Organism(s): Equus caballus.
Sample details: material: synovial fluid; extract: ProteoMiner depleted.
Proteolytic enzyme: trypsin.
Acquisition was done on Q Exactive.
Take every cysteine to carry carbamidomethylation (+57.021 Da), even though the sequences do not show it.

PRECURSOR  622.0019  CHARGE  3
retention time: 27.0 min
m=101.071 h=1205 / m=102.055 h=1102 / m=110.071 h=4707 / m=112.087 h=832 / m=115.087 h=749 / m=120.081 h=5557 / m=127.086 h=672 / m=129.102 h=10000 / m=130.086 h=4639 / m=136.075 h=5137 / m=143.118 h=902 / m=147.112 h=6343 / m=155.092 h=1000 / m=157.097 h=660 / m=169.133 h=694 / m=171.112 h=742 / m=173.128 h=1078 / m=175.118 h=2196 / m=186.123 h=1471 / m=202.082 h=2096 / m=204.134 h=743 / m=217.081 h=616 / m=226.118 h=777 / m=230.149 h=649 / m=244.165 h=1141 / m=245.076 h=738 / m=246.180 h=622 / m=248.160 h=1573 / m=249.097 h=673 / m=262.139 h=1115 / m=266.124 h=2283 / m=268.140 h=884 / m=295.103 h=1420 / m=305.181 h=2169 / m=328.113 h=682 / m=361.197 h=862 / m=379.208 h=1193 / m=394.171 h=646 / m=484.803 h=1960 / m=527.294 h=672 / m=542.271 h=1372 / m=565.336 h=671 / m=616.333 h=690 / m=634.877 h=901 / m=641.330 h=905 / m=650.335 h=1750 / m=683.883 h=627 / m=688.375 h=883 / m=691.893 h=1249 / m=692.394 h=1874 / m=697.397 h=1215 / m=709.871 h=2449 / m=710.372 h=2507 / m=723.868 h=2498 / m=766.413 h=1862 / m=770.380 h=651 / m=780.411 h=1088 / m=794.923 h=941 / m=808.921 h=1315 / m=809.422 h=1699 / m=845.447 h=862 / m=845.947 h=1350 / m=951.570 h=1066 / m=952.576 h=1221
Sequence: (pyro)-QRVETSISRATSFLGTK [high, 90%]
Modifications: cyclisation to pyroglutamate on the N-terminus
Elemental formula: C80H134N24O27
Precursor mass error: -0.6 ppm
Explained intensity: 43%
From protein: C4a anaphylatoxin (LOC100059239, A0A9L0R7H5)
Position in protein: 1166-1182
Taxon: Equus caballus
Residues the ladder does not order: Q1-R2, V3-S12
Annotated peaks:
| m/z | ion |
|---|---|
| 147.112 | y_1 |
| 248.160 | y_2 |
| 305.181 | y_3 |
| 565.336 | y_5 |
| 268.140 | b_2 |
| 650.335 | b_12^2 |
| 723.868 | b_13^2 |
| 780.411 | b_14^2 |
| 808.921 | b_15^2 |
| 129.102 | y_1-H2O |
| 130.086 | y_1-NH3 |
| 230.149 | y_2-H2O |
| 641.330 | b_12-H2O^2 |
| 101.071 | immonium Q |
| 102.055 | immonium E |
| 112.087 | immonium R-NH3 |
| 120.081 | immonium F |
| 809.422 | b_15^2+i |